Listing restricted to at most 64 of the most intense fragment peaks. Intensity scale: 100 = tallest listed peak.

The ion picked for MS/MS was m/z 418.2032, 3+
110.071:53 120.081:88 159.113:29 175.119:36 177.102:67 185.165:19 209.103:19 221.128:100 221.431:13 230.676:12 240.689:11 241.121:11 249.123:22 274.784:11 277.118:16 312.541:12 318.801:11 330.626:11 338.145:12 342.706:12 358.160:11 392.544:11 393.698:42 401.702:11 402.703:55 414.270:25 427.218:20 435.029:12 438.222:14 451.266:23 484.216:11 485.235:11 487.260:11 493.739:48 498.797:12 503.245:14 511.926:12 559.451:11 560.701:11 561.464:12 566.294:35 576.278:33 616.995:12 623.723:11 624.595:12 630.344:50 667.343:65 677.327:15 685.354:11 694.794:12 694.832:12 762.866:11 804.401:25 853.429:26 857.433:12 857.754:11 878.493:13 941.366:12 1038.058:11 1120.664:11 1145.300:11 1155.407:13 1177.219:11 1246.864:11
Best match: TFEAHTDYIR 0.99
Modified residues: none; Formula: C56H81N15O18; Calculated monoisotopic mass: 1251.5884 Da; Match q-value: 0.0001; Source protein: Coatomer subunit beta' (CHLRE_02g118500v5, A8JGS8); Location: 94-103; Taxon: Chlamydomonas reinhardtii; Observed mass: 1251.588 Da; Stretches of unproven order: Y8-I9
Matched peaks: [(175.119, "y1"), (451.266, "y3"), (566.294, "y4"), (667.343, "y5"), (804.401, "y6"), (402.703, "y6^2+"), (438.222, "y7^2+"), (576.278, "y9^2+"), (249.123, "b2"), (393.698, "y6-H2O^2+"), (857.433, "y7-H2O"), (493.739, "y8-H2O^2+"), (221.128, "a2"), (209.103, "internal-AH"), (277.118, "internal-FE"), (338.145, "internal-EAH"), (110.071, "immonium H"), (120.081, "immonium F")]

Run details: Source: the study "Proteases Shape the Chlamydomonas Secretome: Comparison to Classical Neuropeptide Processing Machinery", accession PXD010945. The sample comes from Chlamydomonas reinhardtii. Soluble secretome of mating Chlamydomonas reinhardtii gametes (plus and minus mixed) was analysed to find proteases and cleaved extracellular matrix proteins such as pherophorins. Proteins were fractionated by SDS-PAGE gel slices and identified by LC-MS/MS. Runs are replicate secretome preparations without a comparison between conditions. Recorded for this sample: material: soluble secretome of mating gametes; extract: SDS-PAGE gel slice, tryptic digest. Digested with trypsin. Acquisition instrument: Orbitrap Fusion.